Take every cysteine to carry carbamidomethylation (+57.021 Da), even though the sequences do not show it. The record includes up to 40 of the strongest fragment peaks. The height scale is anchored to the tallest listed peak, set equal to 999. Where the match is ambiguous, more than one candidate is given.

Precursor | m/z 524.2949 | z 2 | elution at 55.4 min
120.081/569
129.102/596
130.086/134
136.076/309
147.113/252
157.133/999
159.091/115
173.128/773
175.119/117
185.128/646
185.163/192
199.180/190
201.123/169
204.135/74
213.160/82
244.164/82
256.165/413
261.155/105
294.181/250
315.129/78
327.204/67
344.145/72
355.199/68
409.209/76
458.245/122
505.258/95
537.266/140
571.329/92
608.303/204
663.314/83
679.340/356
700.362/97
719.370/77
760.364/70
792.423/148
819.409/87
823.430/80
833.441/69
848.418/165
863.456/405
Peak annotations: 147.113 = y1; 294.181 = y2; 409.209 = y3; 537.266 = y5; 608.303 = y6; 679.340 = y7; 792.423 = y8; 863.456 = y9; 185.128 = b2; 256.165 = b3; 129.102 = y1-H2O; 130.086 = y1-NH3; 157.133 = a2; 315.129 = int(AGAD); 327.204 = int(ALAA); 120.081 = immonium F
Proposed peptide: AIALAAGADFK
How sure: firm
Molecular formula: C48H78N12O14
Calculated monoisotopic mass: 1046.5760 Da
Precursor mass error: -0.8 ppm
Share of listed intensity explained: 61%
Backbone bonds with an ion: 8 of 10
Protein's organism: Fervidobacterium pennivorans
Neutral mass: 1046.575 Da

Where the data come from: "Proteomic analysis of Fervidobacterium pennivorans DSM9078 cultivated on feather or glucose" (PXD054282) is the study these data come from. The sample was prepared from Fervidobacterium pennivorans DSM 9078. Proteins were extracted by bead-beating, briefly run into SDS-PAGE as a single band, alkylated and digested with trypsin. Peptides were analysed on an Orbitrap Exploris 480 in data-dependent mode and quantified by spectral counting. Conditions of this sample: strain: DSM 9078; genome: CP003260. The peptides come from proteins digested with trypsin. Acquisition instrument: Orbitrap Exploris 480.